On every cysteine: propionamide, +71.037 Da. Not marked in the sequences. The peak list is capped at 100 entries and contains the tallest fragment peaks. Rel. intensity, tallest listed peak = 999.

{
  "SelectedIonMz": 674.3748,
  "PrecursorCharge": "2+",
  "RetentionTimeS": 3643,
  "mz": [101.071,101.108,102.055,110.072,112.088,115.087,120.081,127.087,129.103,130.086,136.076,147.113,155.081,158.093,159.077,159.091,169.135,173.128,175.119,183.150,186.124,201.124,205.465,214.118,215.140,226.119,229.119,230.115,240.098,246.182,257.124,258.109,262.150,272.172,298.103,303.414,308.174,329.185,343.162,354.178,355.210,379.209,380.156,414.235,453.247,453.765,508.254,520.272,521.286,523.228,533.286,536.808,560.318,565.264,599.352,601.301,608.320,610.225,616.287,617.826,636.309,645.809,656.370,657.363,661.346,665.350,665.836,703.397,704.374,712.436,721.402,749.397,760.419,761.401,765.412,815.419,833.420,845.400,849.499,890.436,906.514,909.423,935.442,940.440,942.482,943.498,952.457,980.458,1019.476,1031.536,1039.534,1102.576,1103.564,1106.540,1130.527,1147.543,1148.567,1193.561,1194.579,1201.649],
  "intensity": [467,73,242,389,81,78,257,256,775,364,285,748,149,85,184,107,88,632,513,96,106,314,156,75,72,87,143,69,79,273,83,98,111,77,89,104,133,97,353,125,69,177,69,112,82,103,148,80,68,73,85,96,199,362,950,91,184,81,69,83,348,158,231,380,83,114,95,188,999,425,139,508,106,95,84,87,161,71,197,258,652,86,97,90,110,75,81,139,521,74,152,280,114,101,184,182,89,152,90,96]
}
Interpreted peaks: 147.113 [y1 +K]; 246.182 [y2 +V]; 599.352 [y7]; 712.436 [y8 +L]; 849.499 [y9 +H]; 906.514 [y10 +G]; 453.765 [y10(2+)]; 560.318 [y12(2+) +NV]; 617.826 [y13(2+) +D]; 229.119 [b2 +LD]; 343.162 [b3 +N]; 636.309 [b6 +VGH]; 749.397 [b7 +L]; 1031.536 [b11]; 1102.576 [b12 +A]; 1201.649 [b13 +V]; 129.103 [y1-H2O]; 130.086 [y1-NH3]; 414.235 [y5-NH3]; 201.124 [a2]; 608.320 [a6]; 721.402 [a7]; 226.119 [PAG internal]; 257.124 [AGGA internal]; 308.174 [GHL internal]; 354.178 [PAGGA internal]; 453.247 [PAGGAV internal]; 101.108 [immonium K]; 110.072 [immonium H]
Best match: LDNVGHLPAGGAVK, firm, 99%
PTMs: none | Chemical formula: C59H98N18O18 | Theoretical neutral mass: 1346.7306 Da | Intensity explained: 42% | Taxon: Homo sapiens | Precursor neutral mass: 1346.735 Da | Peptide ends: one end was not made by the enzyme | Residues whose order the peaks leave open: P8-G11

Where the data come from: Origin (species): Homo sapiens. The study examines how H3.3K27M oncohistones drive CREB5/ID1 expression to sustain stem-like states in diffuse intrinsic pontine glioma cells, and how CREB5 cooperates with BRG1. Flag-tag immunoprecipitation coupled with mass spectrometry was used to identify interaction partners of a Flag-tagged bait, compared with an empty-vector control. Experimental condition: material: anti-Flag immunoprecipitate from whole-cell lysate; extract: Flag affinity pull-down, SDS-PAGE gel bands. Protease used: trypsin. The fragmentation method was HCD, and the measurements were made on Q Exactive HF.